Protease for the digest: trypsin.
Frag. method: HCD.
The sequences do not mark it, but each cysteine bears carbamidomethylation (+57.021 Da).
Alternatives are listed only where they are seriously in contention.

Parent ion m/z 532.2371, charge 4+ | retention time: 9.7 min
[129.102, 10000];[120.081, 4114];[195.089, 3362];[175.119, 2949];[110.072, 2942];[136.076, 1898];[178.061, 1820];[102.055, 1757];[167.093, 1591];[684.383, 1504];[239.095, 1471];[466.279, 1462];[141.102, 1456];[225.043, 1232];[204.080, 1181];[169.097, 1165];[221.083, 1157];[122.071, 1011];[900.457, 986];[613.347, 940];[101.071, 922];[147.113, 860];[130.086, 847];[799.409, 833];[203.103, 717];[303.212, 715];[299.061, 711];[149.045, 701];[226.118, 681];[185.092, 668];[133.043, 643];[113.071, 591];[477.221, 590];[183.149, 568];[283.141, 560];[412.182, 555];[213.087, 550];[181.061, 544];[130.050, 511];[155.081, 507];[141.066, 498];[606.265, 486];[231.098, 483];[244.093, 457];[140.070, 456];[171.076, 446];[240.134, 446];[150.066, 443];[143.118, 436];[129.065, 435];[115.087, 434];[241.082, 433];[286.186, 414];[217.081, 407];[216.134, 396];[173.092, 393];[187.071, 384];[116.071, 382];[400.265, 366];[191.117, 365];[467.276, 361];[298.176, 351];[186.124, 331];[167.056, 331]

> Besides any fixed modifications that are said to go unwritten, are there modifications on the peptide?
Yes, report oxidation on M10.

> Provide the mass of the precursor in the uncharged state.
In daltons, 2124.919, from (m/z − 1.00728) × 4.

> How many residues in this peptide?
The peptide has 19 residues.

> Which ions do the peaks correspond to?
ion	m/z
y1 +R	175.119
y2 +K	303.212
y3 +Y	466.279
y4 +F	613.347
y5 +A	684.383
y6 +D	799.409
y7 +T	900.457
b2 +GH	195.089
b6	477.221
b7 +E	606.265
y2-NH3	286.186
a2	167.093
internal PAG	226.118
internal GGE	244.093
internal PAGG	283.141
internal PAGGE	412.182
E immonium	102.055
H immonium	110.072
F immonium	120.081
Y immonium	136.076

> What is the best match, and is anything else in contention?
* GHPAGGEENM(ox)TETDAFYKR [99%]

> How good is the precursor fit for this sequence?
Taking 532.2365 as the calculated m/z, the error equals +1.0 ppm.

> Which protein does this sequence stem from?
Caspase-6 (CASP6, P55212), residues 10 to 28.

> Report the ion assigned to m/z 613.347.
The ion y4 accounts for m/z 613.347: the last 4 residues (FYKR), charge 1+.

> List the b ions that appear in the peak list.
b2, b6 and b7.